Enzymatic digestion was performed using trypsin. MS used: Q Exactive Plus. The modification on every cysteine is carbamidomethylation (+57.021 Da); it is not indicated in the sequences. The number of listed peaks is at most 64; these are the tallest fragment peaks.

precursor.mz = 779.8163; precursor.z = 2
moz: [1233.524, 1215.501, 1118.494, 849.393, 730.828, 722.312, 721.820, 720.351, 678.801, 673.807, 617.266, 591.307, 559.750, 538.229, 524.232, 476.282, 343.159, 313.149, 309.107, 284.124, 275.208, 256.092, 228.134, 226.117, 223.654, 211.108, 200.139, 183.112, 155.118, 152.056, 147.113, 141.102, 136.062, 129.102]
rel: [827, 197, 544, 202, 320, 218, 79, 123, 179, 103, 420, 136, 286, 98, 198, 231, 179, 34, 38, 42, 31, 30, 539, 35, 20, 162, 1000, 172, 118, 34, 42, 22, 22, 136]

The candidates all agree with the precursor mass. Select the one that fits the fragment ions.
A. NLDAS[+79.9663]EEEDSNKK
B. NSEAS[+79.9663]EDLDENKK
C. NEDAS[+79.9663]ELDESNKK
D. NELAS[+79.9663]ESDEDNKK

Option A.

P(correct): 99%
Annotation: 129.102 y1-H2O, 147.113 y1, 200.139 a2, 211.108 b2-NH3, 228.134 b2, 275.208 y2, 343.159 b3, 476.282 y4, 524.232 y9-H3PO4++, 559.750 y10-H3PO4++, 591.307 y5, 617.266 y11-H3PO4++, 673.807 y12-H3PO4++, 720.351 y6, 730.828 prec-H3PO4++, 849.393 y7, 1118.494 y10-H3PO4, 1233.524 y11-H3PO4